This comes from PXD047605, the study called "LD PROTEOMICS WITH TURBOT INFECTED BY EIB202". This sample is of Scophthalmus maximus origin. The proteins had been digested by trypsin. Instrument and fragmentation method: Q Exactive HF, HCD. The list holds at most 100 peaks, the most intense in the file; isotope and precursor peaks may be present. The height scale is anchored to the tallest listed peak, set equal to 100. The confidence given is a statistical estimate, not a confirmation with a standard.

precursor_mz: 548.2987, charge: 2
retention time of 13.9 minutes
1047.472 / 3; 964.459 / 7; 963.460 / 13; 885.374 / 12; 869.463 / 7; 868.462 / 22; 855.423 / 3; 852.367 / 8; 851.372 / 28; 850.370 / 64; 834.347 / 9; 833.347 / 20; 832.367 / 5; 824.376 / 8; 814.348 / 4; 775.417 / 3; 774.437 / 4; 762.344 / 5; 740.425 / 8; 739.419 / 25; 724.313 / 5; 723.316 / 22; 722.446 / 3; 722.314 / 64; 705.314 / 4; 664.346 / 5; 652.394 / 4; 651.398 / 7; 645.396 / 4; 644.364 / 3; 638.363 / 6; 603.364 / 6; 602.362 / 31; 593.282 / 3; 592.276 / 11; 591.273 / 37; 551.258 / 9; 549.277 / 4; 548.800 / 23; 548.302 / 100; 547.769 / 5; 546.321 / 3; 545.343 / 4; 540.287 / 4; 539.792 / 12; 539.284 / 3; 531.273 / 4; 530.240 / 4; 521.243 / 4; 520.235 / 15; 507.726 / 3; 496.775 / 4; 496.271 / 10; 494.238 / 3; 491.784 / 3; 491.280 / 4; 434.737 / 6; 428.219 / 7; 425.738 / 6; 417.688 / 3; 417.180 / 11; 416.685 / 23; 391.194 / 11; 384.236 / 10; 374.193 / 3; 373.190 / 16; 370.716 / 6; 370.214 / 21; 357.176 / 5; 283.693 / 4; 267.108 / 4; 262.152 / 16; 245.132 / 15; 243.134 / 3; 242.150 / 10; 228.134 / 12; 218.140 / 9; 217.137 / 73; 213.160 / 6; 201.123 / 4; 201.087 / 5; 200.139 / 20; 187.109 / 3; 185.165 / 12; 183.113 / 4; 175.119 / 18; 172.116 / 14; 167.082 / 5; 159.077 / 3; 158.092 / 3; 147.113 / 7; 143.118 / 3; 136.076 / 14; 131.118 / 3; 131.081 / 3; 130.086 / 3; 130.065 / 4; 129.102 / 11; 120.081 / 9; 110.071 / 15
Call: NLEHGGISLR 99%
Modifications: none | Formula: C46H78N16O15 | Theoretical neutral mass: 1094.5833 Da | Mass error: -0.4 ppm | Backbone bonds with an ion: 6 of 9 | Neutral mass: 1094.583 Da | Order taken from the database: G6-L9
Fragment ions: 110.071 -> imm(H); 158.092 -> y1-NH3; 175.119 -> y1; 200.139 -> a2; 228.134 -> b2; 357.176 -> b3; 370.214 -> y7^2; 370.716 -> y7^2 13C; 434.737 -> y8^2; 491.280 -> y9^2; 491.784 -> y9^2 13C; 494.238 -> b4; 545.343 -> y5; 548.302 -> prec^2; 548.800 -> prec^2 13C; 551.258 -> b5; 602.362 -> y6; 603.364 -> y6 13C; 739.419 -> y7; 740.425 -> y7 13C; 868.462 -> y8; 869.463 -> y8 13C